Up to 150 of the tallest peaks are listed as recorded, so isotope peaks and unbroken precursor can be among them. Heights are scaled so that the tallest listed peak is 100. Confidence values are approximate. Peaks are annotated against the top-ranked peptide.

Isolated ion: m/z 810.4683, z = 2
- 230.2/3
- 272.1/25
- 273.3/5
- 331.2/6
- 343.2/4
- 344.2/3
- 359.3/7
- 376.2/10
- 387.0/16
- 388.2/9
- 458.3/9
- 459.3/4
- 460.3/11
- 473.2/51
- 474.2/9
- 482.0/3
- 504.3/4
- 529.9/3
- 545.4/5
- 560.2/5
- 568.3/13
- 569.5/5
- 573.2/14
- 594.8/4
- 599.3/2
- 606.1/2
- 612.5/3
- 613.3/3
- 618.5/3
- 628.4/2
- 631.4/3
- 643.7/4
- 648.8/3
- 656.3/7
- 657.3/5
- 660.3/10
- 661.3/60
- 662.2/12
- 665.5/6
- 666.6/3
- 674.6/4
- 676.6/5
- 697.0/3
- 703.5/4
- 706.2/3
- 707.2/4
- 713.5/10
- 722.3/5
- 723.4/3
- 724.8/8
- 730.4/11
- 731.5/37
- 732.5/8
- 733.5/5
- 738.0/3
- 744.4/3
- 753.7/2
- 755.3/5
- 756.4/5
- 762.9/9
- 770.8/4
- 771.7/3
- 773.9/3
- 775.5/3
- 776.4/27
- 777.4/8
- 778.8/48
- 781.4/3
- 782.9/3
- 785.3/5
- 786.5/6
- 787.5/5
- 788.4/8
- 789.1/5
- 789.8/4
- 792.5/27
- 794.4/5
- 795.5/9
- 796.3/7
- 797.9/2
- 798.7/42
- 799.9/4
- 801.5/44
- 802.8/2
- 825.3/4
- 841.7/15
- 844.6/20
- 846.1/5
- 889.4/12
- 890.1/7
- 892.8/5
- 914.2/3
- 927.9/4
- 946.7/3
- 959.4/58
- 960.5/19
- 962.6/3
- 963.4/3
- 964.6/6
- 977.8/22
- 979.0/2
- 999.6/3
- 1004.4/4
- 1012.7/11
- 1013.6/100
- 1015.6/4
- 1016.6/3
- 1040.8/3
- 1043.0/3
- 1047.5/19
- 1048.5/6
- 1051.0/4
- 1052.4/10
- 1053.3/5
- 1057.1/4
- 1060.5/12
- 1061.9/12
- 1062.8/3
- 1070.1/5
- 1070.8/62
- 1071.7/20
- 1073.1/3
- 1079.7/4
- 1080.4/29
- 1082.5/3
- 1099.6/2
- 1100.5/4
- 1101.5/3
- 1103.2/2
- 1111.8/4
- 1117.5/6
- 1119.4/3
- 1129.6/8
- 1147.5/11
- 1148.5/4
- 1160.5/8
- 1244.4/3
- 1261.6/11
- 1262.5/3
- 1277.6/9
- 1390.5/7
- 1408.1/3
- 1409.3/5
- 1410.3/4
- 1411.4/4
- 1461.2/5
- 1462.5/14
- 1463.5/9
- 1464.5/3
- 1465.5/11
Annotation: 331.2 = a1; 376.2 = y1; 460.3 = b2; 473.2 = y2; 474.2 = y2 13C; 560.2 = y3; 573.2 = b3; 660.3 = b4; 661.3 = y4; 662.2 = y4 13C; 731.5 = b5; 732.5 = b5 13C; 776.4 = y5; 777.4 = y5 13C; 801.5 = precursor-H2O 2+; 844.6 = b6; 889.4 = y6; 959.4 = b7; 960.5 = y7; 1047.5 = y8; 1048.5 = y8 13C; 1060.5 = b8; 1129.6 = b9-H2O; 1147.5 = b9; 1148.5 = b9 13C; 1160.5 = y9; 1261.6 = y10; 1262.5 = y10 13C
Match: [+229.1629]-ETISAIDTSPK[+229.1629] - very strong, 99%
Modifications: a TMT 6/10/11-plex tag on the N-terminus and a TMT 6/10/11-plex tag on K11; Calculated mass: 1618.9183 Da; Precursor error: +2.3 ppm; Explained intensity: 35%; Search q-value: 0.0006; Neutral mass: 1618.922 Da; Stretches of unproven order: none

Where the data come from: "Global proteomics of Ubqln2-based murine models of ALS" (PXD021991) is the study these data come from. The study covers Homo sapiens and Mus musculus. Digestion was done with trypsin. Fragmentation was carried out by CID. Fragment tolerance: 0.5 m/z.